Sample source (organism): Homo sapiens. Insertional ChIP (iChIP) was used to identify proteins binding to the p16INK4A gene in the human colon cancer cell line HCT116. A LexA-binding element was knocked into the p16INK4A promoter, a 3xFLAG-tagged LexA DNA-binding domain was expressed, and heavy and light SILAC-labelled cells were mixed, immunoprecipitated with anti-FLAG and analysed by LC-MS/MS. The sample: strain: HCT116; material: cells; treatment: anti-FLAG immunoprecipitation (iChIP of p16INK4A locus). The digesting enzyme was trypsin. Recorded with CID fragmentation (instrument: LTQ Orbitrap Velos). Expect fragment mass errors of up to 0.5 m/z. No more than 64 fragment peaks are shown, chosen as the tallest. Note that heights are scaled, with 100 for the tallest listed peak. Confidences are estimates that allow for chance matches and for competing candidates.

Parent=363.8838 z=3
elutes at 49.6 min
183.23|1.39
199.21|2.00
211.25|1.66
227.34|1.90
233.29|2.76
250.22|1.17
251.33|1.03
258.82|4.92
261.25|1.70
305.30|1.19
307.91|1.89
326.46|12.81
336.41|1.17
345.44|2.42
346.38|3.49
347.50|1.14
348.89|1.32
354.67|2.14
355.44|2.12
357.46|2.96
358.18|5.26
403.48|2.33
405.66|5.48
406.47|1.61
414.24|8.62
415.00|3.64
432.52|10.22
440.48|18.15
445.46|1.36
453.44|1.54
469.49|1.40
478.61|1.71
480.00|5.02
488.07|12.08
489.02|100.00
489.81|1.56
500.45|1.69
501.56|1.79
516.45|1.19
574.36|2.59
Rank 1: LPSFELLHK(+6)
Probability: 90%
Alternatives: -
Calculated monoisotopic mass: 1088.6326 Da
Intensity explained: 58%
Backbone bonds with an ion: 3 of 8
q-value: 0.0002
Protein: DNA damage-binding protein 1 (DDB1, Q16531)
Protein positions: 571-579
Observed mass: 1088.630 Da
Order not shown by the fragments: S3-E5, L6-K9
Explained peaks:
258.82: y4²⁺
326.46: y8³⁺
440.48: y7²⁺
489.02: y8²⁺
574.36: b5